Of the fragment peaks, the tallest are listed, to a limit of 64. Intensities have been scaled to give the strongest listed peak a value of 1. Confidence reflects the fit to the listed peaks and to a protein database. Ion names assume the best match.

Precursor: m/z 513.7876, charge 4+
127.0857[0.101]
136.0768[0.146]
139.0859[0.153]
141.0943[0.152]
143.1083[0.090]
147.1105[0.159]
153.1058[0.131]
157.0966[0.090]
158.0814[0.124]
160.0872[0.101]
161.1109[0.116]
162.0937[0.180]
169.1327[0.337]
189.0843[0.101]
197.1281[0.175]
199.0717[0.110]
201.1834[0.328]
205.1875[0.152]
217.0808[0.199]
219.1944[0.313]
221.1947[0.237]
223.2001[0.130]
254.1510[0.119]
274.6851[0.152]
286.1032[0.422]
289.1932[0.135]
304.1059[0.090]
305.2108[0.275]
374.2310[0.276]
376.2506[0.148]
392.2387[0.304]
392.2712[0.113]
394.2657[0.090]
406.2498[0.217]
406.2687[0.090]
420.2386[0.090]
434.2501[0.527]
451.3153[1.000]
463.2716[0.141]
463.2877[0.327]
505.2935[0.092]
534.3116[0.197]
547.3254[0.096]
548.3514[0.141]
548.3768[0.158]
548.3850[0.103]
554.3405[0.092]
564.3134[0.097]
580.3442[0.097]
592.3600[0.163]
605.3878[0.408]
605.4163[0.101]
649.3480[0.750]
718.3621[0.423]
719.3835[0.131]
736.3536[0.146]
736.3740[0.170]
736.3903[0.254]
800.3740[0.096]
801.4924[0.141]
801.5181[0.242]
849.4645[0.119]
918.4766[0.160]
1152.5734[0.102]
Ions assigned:
ion	m/z
y(1)	451.3153
y(2)	548.3768
y(2)(2+)	274.6851
y(3)	605.3878
y(5)	801.5181
b(1)	392.2387
b(2)	463.2877
b(3)	534.3116
b(4)	649.3480
b(5)	736.3740
b(6)	849.4645
b(9)	1152.5734
b(5)-H2O	718.3621
b(7)-H2O	918.4766
int PVG	254.1510
cleaved tag	305.2108
Candidate peptides:
1. [iTRAQ8plex]-SAADSISESVPVGPK[iTRAQ8plex] [0.99]
PTMs: an iTRAQ 8-plex tag on the N-terminus and an iTRAQ 8-plex tag on K15 | Elemental formula: C75[13C]14H150N22[15N]2O30 | Precursor mass error: -7.2 ppm | Share of listed intensity explained: 39% | Organism: Felis catus | Residues the ladder does not order: S7-S9, P11-V12

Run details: Organism(s): Felis catus. The sample: time: 7 days post-infection. The protease here was trypsin. Acquisition instrument: TripleTOF 5600.